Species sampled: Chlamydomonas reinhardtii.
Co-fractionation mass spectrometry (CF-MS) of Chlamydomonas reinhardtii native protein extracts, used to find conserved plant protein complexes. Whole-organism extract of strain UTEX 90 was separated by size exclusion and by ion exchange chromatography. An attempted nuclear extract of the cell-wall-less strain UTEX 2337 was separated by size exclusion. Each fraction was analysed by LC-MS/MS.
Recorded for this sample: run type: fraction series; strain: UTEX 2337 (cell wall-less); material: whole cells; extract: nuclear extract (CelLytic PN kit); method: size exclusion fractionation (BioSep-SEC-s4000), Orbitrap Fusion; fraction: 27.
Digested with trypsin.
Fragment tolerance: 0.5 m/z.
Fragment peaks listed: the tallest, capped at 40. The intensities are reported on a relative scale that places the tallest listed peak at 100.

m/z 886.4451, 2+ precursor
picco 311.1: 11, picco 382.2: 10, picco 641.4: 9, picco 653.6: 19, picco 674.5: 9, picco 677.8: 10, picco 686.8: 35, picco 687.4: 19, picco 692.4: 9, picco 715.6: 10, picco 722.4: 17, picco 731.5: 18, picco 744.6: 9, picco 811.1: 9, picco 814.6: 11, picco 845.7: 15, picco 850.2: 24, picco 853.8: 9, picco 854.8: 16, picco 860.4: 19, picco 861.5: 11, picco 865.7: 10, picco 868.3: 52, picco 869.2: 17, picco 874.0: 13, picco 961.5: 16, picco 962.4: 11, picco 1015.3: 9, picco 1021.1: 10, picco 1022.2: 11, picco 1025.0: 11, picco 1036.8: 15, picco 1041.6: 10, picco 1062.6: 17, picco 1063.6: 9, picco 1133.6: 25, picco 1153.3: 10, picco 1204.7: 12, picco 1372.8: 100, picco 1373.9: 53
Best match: ASVAAPAAATTEGEEQLR (0.99)
Precursor error: +0.5 ppm
Matched intensity: 54%
Cleavages seen: 9 of 17
Protein match: 3'-5' exonuclease domain-containing protein (CHLRE_02g083900v5, A0A2K3E0R8)
Organism: Chlamydomonas reinhardtii
Matched peaks: y5 (674.5) | y6 +G (731.5) | y7 +E (860.4) | y8 +T (961.5) | y9 +T (1062.6) | y10 +A (1133.6) | y11 +A (1204.7) | y13 +PA (1372.8) | y13²⁺ (686.8) | y14²⁺ +A (722.4) | b12 (1041.6) | b5-H2O (382.2) | b9-H2O (692.4) | y7 iso1 (861.5) | y8 iso1 (962.4) | y9 iso1 (1063.6) | y13 iso1 (1373.9)